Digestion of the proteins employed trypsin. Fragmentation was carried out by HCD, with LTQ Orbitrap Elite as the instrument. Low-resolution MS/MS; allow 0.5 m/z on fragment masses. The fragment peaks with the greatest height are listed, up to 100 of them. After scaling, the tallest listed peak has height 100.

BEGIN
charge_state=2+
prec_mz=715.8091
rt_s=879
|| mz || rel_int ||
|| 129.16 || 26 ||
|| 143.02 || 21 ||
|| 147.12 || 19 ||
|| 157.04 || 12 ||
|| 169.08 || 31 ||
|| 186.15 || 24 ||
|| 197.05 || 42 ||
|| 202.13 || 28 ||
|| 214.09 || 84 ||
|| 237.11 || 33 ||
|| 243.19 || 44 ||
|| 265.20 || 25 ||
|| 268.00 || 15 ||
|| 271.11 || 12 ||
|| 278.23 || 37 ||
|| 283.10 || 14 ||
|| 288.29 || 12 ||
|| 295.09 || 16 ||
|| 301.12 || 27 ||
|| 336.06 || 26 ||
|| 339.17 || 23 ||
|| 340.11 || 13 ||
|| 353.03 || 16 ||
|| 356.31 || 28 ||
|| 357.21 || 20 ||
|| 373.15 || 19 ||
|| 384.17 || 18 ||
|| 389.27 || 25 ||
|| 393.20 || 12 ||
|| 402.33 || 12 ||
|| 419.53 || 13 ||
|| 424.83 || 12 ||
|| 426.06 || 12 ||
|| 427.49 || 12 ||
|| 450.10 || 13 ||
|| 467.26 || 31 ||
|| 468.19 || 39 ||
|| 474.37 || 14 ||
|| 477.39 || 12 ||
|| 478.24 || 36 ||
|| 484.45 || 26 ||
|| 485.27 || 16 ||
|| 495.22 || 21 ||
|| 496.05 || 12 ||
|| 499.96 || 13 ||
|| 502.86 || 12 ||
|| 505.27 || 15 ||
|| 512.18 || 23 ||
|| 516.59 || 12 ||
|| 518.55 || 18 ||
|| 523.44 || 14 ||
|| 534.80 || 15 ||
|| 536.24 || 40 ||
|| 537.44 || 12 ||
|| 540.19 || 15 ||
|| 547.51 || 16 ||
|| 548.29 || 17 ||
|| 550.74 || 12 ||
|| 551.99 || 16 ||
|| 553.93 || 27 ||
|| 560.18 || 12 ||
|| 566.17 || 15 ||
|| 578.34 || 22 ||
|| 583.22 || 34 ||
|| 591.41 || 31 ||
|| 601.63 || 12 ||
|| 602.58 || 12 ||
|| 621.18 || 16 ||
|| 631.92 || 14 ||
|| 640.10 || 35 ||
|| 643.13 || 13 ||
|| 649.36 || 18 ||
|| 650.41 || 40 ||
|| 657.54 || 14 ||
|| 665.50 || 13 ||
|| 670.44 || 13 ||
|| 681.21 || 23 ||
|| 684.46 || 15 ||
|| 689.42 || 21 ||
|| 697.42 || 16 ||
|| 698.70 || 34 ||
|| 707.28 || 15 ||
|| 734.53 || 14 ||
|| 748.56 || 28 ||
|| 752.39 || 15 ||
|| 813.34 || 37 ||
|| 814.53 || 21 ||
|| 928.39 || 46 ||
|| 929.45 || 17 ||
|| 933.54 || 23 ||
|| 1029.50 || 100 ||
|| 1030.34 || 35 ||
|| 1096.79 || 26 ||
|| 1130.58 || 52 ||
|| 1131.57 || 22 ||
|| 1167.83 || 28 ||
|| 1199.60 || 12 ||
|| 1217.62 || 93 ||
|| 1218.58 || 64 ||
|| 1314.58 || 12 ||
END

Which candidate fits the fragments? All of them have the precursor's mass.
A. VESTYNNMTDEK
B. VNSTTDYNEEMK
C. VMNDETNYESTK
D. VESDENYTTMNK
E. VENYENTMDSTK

The answer is B.

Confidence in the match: confident
Peaks accounted for: y1 at 147.12, y2 at 278.23, y4 at 536.24, y5 at 650.41, y6 at 813.34, y7 at 928.39, y8 at 1029.50, y9 at 1130.58, y10 at 1217.62, b2 at 214.09, b3 at 301.12, b4 at 402.33, y1-H2O at 129.16, y3-H2O at 389.27, y10-H2O at 1199.60, y11-NH3 at 1314.58, b2-NH3 at 197.05, b3-H2O at 283.10, b4-H2O at 384.17, a2 at 186.15, y6 13C at 814.53, y7 13C at 929.45, y8 13C at 1030.34, y9 13C at 1131.57, y10 13C at 1218.58